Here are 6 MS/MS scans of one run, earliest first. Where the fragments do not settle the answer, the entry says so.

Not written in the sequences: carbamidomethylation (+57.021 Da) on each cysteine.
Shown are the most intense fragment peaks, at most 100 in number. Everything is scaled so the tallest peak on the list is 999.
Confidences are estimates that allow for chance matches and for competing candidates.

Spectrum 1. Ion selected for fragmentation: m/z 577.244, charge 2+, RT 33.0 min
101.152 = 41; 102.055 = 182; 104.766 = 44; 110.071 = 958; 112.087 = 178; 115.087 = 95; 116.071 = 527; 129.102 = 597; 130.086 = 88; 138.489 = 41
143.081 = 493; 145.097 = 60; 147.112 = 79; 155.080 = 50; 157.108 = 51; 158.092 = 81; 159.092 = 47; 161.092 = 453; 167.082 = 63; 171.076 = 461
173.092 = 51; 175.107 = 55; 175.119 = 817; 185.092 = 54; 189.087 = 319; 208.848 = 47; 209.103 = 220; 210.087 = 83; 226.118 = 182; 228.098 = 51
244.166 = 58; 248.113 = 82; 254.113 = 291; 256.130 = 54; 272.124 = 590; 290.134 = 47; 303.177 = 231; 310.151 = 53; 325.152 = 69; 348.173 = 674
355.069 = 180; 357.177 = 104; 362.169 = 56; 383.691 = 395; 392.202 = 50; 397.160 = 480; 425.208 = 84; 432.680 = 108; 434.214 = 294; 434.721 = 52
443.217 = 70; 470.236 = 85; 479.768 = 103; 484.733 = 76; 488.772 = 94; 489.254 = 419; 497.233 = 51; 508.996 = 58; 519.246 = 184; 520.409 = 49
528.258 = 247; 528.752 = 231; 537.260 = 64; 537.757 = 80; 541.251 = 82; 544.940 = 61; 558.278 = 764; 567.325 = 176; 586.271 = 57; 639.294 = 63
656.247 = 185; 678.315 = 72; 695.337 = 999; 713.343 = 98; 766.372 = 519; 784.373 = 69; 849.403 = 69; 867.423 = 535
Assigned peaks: {"immonium H": 110.071, "immonium R-NH3": 112.087, "internal-TA-CO": 145.097, "internal-TA-H2O": 155.080, "y1-H2O": 157.108, "y1-NH3": 158.092, "immonium W": 159.092, "a2": 161.092, "b2-H2O": 171.076, "internal-TA": 173.092, "y1": 175.119, "b2": 189.087, "internal-AH": 209.103, "b3-H2O": 272.124, "b3": 290.134, "y2": 303.177, "internal-TAH": 310.151, "y5-H3PO4 2+": 348.173, "y6-H3PO4 2+": 383.691, "y5 2+": 397.160, "y6 2+": 432.680, "y7-H3PO4 2+": 434.214, "y8-H3PO4 2+": 484.733, "y3": 489.254, "precursor-H3PO4 2+": 528.258, "y4-H3PO4": 558.278, "y4": 656.247, "y5-H3PO4": 695.337, "y6-H3PO4": 766.372, "y7-H3PO4": 867.423}
Ranked matches:
1) STTAHS[Phospho]WQR, confident, 99%

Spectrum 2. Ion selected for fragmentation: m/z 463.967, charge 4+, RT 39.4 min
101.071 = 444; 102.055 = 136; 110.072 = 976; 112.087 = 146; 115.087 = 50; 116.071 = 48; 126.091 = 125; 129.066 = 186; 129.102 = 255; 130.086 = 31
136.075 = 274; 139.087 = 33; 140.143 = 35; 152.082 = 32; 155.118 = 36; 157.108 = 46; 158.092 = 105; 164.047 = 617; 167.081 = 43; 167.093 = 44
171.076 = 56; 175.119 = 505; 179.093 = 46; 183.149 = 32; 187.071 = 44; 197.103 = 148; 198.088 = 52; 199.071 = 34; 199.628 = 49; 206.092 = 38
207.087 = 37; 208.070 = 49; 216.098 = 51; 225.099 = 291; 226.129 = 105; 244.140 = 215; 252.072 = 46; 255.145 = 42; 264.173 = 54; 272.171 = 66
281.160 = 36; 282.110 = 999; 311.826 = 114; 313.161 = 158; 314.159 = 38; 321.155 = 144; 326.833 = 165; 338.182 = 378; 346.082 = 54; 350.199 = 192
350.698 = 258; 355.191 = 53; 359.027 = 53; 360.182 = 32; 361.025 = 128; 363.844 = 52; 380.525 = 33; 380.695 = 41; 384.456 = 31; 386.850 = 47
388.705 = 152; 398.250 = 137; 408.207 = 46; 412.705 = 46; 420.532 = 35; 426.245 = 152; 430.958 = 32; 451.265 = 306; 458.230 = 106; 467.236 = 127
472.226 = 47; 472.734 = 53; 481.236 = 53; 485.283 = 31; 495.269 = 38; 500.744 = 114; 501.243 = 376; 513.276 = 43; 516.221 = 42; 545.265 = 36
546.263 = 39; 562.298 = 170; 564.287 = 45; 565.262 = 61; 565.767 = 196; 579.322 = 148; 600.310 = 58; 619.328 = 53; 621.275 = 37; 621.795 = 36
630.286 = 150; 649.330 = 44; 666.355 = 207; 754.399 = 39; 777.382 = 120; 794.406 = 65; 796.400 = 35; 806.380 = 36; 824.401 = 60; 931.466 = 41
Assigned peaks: {"immonium Q": 101.071, "immonium H": 110.072, "immonium R-NH3": 112.087, "immonium Y": 136.075, "y1-H2O": 157.108, "y1-NH3": 158.092, "y1": 175.119, "internal-SH-CO": 197.103, "internal-QS-H2O": 198.088, "internal-SH-H2O": 207.087, "internal-QS": 216.098, "internal-SH": 225.099, "b2-H2O": 226.129, "b2": 244.140, "b3-H3PO4": 313.161, "y2-NH3": 321.155, "y2": 338.182, "y6-H2O 2+": 388.705, "b8-H3PO4 2+": 412.705, "b4-H3PO4": 426.245, "y3": 451.265, "b9-H3PO4 2+": 481.236, "y8-H2O 2+": 500.744, "y8-NH3 2+": 501.243, "b5-H3PO4": 513.276, "b10-H3PO4 2+": 545.265, "y4-NH3": 562.298, "y4": 579.322, "b6-H3PO4": 600.310, "y10 2+": 621.795, "y5-NH3": 649.330, "y5": 666.355, "y6-NH3": 777.382, "y6": 794.406, "b8-H3PO4": 824.401, "y7": 931.466}
Ranked matches:
1) RSS[Phospho]LSSHSHQSQIYR, leaning, 75%
2) RS[Phospho]SLSSHSHQSQIYR, doubtful, 10%
3) RSSLS[Phospho]SHSHQSQIYR, doubtful, 10%
The site of the modification is ambiguous.

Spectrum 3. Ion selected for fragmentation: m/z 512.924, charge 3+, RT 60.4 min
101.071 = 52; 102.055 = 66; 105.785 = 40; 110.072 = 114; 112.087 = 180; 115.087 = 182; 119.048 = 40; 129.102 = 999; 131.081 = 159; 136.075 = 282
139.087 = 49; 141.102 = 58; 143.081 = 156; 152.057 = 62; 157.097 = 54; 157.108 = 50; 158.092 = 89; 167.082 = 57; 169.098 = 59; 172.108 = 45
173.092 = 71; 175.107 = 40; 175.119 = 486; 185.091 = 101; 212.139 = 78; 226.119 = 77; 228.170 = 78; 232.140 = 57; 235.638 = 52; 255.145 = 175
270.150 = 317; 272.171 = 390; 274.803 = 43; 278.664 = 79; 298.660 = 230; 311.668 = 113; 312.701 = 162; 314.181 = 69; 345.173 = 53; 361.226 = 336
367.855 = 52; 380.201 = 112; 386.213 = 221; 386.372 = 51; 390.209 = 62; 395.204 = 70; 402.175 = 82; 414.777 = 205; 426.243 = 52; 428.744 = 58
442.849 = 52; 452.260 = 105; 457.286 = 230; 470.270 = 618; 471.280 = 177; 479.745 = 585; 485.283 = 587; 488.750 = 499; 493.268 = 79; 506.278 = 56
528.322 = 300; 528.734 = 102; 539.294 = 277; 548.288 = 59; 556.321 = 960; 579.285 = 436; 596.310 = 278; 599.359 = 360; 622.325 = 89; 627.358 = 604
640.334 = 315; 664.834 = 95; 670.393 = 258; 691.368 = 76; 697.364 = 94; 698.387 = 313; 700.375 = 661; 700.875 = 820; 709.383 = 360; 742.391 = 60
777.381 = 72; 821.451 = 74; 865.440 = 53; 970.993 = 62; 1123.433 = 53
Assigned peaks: {"immonium R-NH3": 112.087, "y1-H2O": 157.108, "y1-NH3": 158.092, "y1": 175.119, "y4 2+": 235.638, "y2-NH3": 255.145, "b6-NH3 2+": 270.150, "y2": 272.171, "b6 2+": 278.664, "b7 2+": 314.181, "internal-AATT": 345.173, "b4": 386.213, "y4-H2O": 452.260, "a5": 457.286, "y4": 470.270, "b5": 485.283, "a6": 528.322, "b6-NH3": 539.294, "b6": 556.321, "a7": 599.359, "b7": 627.358, "y6-H3PO4": 640.334, "a8": 670.393, "b8": 698.387}
Ranked matches:
1) RAASVAAATTS[Phospho]PTPR, confident, 98%

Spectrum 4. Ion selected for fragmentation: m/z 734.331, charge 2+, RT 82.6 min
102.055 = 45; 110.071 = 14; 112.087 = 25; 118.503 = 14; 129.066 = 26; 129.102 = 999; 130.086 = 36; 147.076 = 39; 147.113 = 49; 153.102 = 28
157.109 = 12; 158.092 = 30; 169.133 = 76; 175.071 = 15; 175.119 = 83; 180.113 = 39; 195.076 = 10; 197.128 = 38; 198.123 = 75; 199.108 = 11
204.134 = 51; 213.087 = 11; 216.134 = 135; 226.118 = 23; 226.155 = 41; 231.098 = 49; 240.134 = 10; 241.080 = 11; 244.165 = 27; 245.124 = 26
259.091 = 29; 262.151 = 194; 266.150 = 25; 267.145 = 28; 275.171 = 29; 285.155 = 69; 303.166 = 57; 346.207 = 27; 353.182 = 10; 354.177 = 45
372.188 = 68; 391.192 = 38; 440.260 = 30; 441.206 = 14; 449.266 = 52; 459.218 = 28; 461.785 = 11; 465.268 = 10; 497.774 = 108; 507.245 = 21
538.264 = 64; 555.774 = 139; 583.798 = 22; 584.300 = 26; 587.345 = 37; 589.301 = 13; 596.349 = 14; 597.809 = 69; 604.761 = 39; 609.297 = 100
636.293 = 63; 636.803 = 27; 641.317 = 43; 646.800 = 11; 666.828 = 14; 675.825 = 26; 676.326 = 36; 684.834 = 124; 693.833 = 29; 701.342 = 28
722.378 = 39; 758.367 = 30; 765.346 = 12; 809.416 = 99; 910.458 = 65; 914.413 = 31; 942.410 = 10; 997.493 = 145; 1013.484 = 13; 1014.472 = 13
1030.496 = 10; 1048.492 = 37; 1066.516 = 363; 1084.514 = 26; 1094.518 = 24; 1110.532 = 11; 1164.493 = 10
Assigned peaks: {"immonium E": 102.055, "immonium R-NH3": 112.087, "a2": 147.076, "y1-H2O": 157.109, "y1-NH3": 158.092, "b2": 175.071, "y1": 175.119, "y2-NH3": 245.124, "y2": 262.151, "a3": 275.171, "b3-H2O": 285.155, "b3": 303.166, "y6-NH3 2+": 353.182, "b4-H3PO4": 372.188, "y3": 391.192, "b5-H3PO4": 459.218, "y4": 538.264, "y11-H3PO4 2+": 597.809, "y5": 609.297, "y12-H3PO4 2+": 641.317, "y11 2+": 646.800, "precursor-H3PO4 2+": 684.834, "y6": 722.378, "y7": 809.416, "y8": 910.458, "y9": 997.493, "y10-H3PO4": 1066.516, "y10": 1164.493}
Ranked matches:
1) SSKS[Phospho]STSLAFESR selected as M+1, fairly confident, 90%

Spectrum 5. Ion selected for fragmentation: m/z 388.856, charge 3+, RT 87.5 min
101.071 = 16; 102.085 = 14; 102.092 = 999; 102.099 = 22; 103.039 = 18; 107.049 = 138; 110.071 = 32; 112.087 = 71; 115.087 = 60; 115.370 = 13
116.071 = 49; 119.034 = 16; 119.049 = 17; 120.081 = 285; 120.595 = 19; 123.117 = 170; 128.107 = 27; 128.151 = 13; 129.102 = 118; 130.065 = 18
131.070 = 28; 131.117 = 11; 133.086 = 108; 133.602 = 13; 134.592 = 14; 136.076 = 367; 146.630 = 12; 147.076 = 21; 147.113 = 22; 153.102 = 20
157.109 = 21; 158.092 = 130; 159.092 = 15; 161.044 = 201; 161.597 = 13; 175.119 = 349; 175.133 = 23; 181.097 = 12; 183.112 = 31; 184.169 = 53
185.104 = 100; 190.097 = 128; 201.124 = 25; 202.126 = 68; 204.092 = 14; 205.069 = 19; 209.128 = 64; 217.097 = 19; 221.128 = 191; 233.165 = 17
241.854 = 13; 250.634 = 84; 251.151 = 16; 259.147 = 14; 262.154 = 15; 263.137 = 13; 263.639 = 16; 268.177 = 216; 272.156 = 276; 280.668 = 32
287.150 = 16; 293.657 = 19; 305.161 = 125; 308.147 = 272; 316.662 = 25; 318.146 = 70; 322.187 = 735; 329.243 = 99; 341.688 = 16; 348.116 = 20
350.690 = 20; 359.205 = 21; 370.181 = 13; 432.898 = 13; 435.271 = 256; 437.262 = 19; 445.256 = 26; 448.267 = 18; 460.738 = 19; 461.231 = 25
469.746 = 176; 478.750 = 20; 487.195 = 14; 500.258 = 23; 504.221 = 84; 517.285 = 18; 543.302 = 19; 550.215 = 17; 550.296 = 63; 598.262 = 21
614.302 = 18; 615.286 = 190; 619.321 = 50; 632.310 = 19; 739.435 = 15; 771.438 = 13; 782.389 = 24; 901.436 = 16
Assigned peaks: {"immonium R-NH3": 112.087, "immonium F": 120.081, "b2-NH3 2+": 134.592, "immonium Y": 136.076, "y1-H2O": 157.109, "y1-NH3": 158.092, "y2 2+": 161.597, "y1": 175.119, "b4-H3PO4 2+": 259.147, "b2-NH3": 268.177, "y2-NH3": 305.161, "b5-H3PO4 2+": 316.662, "y2": 322.187, "y3": 435.271, "b3": 448.267, "y7-H3PO4 2+": 469.746, "b4-H3PO4": 517.285, "y4": 550.296, "y5-H3PO4": 619.321, "b5-H3PO4": 632.310, "y6-H3PO4": 782.389}
Ranked matches:
1) KRYS[Phospho]DIFR, confident, 99%

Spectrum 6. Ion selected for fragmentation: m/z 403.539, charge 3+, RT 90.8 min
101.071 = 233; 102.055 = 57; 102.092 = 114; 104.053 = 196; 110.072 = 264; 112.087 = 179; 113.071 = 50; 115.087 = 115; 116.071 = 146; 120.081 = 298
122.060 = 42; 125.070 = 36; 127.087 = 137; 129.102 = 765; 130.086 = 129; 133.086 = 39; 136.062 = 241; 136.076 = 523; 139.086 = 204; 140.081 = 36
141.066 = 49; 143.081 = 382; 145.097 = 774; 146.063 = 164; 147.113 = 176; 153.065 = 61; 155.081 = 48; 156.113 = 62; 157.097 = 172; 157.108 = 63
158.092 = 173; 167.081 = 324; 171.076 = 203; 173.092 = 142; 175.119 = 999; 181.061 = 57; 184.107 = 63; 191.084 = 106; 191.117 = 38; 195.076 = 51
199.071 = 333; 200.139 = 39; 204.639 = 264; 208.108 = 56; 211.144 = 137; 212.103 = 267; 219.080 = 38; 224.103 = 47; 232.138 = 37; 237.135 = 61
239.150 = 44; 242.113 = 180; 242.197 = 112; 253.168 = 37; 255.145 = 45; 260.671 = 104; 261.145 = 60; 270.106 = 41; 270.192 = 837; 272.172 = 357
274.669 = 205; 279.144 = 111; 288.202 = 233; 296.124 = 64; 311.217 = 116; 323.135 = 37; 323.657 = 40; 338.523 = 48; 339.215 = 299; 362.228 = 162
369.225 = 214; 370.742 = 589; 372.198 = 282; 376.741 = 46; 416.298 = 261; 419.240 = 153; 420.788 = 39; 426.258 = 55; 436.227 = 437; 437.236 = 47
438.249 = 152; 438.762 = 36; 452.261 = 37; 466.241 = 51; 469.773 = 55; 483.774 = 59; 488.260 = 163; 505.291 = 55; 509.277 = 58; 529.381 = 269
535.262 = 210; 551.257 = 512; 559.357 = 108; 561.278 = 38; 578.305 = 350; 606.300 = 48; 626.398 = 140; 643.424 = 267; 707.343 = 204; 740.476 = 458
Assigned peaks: {"immonium E": 102.055, "immonium R-NH3": 112.087, "a2": 145.097, "b2-H2O": 155.081, "y1-H2O": 157.108, "y1-NH3": 158.092, "b2": 173.092, "y1": 175.119, "y3-NH3 2+": 200.139, "b3-H3PO4": 242.113, "y2-H2O": 270.192, "y2": 288.202, "y6-NH3 2+": 362.228, "y6 2+": 370.742, "y3": 416.298, "y7-H2O 2+": 426.258, "y8-H3PO4 2+": 469.773, "y9-H3PO4 2+": 505.291, "y4": 529.381, "y5-NH3": 626.398, "y5": 643.424, "y6": 740.476}
Ranked matches:
1) TAS[Phospho]EPNLKLR, confident, 99%

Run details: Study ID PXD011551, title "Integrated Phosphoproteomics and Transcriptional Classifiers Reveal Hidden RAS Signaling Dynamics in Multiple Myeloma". The sample was sourced from Homo sapiens. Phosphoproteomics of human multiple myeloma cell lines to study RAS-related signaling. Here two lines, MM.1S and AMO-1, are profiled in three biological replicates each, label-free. Conditions of this sample: health: multiple myeloma; strain: AMO-1; extract: phosphopeptide enrichment (Fe3+-IMAC). Digestion enzyme: trypsin. Precursors were fragmented using HCD; instrument: Q Exactive Plus.